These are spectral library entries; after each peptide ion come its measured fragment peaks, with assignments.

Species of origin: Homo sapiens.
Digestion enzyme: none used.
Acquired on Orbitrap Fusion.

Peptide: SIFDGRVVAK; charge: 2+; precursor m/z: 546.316
<pre>
• 110.071 / 4
• 120.081 / 10 <immonium F>
• 130.087 / 14 <y1-NH3>
• 136.076 / 10
• 147.113 / 19 <y1>
• 159.113 / 11
• 173.129 / 82 <a2>
• 187.108 / 3
• 189.087 / 3
• 201.124 / 16 <b2>
• 218.150 / 7 <y2>
• 235.145 / 5
• 257.197 / 18
• 260.197 / 10
• 315.209 / 4 <y6^2>
• 350.172 / 4
• 372.724 / 4 <y7^2>
• 414.244 / 6
• 446.257 / 12 <y8^2>
• 453.284 / 3
• 485.252 / 5
• 501.315 / 7
• 502.799 / 3 <y9^2>
• 514.302 / 6
• 520.350 / 4
• 530.342 / 6
• 568.289 / 5
• 572.251 / 5
• 598.334 / 4
• 607.383 / 10
• 616.342 / 3
• 629.411 / 36 <y6>
• 632.288 / 5
• 637.311 / 6
• 643.427 / 21
• 655.322 / 5
• 674.363 / 5
• 676.344 / 7 <b6>
• 681.374 / 4
• 691.324 / 6
• 701.308 / 12
• 717.405 / 3
• 719.320 / 12
• 726.428 / 4 <y7-H2O>
• 742.495 / 13
• 744.438 / 42 <y7>
• 745.397 / 9
• 747.413 / 3 <a7>
• 763.411 / 18
• 768.405 / 8
• 775.412 / 5 <b7>
• 777.463 / 4
• 804.407 / 4
• 814.392 / 3
• 827.479 / 15
• 832.403 / 10
• 846.484 / 9 <a8>
• 873.496 / 9 <y8-H2O>
• 874.481 / 17 <b8>
• 891.506 / 100 <y8>
• 905.558 / 24
• 917.521 / 9 <a9>
• 945.517 / 9 <b9>
• 963.529 / 4
</pre>
Reliability: 0.99